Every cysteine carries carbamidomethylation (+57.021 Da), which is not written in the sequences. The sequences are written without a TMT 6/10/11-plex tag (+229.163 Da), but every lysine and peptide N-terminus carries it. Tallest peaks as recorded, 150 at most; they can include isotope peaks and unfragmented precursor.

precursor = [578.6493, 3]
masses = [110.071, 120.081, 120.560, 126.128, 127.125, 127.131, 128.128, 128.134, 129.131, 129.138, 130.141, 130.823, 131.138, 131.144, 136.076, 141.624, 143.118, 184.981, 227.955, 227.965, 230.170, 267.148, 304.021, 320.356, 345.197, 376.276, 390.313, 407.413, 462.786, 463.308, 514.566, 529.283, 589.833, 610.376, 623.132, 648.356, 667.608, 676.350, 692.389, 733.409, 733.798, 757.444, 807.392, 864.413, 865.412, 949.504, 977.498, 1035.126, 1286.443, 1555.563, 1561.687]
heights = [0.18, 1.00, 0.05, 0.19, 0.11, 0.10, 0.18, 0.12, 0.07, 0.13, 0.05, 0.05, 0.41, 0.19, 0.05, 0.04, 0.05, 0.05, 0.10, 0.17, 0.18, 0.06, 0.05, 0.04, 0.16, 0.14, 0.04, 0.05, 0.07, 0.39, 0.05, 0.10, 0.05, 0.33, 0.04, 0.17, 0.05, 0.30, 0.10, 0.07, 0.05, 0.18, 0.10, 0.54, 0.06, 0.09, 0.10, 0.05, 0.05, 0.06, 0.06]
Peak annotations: y1 376.28, y2 463.31, y3 610.38, y4 757.44, b1 345.20, b3 529.28, b4 676.35, b5 807.39, b6 864.41, b7 977.50, a4 648.36, a7 949.50, F immonium 120.08, whole tag 230.17, reporter 126.13, reporter 127.13, reporter 127.13, reporter 128.13, reporter 128.13, reporter 129.13, reporter 129.14, reporter 130.14, reporter 131.14, reporter 131.14, b6 isotope 865.41
Leading candidate: DPSFMGIFFSK
Confidence in the match: 0.99
Modifications: only the fixed ones; Formula: C77[13C]8H126N14[15N]2O20S; Bond coverage: 9 of 10; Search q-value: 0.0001; Source protein: Protein mesh (mesh, Q0KHY3); Observed mass: 1732.926 Da; Order not shown by the fragments: P2-S3

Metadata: The biological source of the sample is Drosophila melanogaster. Experimental condition: material: embryos; time: 18-24 h after egg laying; extract: anti-HA immunoprecipitation; mixed conditions: BRWD3-HA IP and Oregon-R control IP, 3 replicates each. Proteins were cut into peptides with trypsin. The mass spectrometer used was Orbitrap Fusion, with HCD as the fragmentation method.